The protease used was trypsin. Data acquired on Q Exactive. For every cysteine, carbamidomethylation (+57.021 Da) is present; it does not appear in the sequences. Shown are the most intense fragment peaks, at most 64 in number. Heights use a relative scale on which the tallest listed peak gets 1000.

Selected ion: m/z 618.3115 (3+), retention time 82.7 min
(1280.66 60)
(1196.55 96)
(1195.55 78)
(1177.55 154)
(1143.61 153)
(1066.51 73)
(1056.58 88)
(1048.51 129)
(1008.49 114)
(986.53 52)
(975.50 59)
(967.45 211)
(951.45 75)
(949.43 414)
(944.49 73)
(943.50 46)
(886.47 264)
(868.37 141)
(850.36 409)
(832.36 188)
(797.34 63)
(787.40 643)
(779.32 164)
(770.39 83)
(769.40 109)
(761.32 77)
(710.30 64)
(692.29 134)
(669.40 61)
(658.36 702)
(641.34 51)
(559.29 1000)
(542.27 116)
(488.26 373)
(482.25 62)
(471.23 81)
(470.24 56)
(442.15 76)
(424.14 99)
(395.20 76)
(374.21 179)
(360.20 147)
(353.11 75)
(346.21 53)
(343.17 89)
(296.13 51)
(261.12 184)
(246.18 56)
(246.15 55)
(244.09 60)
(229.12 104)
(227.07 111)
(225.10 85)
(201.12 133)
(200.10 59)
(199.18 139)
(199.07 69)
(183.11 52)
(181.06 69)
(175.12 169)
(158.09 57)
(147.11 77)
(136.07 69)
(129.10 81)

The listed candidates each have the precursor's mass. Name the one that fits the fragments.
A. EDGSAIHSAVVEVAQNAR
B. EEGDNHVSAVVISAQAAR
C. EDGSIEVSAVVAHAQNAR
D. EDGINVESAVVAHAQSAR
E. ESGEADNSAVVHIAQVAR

A

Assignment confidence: 0.99
Peak assignments:
y5	559.29
y6	658.36
y7	787.40
b10-H2O	949.43
b9-H2O	850.36
y4	488.26
y8	886.47
b10	967.45
y1	175.12
b8-H2O	779.32
b12-H2O	1177.55
y11	1143.61
y3	360.20
b9	868.37
b7-H2O	692.29
int. VE-CO	201.12
b11-H2O	1048.51
y5-NH3	542.27
b2-H2O	227.07
y7-H2O	769.40
int. VE	229.12
b12 isotope	1196.55
y3-NH3	343.17
y10	1056.58
int. HS	225.10
y4-NH3	471.23
b12	1195.55
int. HSAV	395.20
b5-H2O	442.15
b11	1066.51
b7	710.30
b8	797.34
y12	1280.66
int. AQ	200.10
y1-NH3	158.09
y2	246.15
int. HSA	296.13
y6-NH3	641.34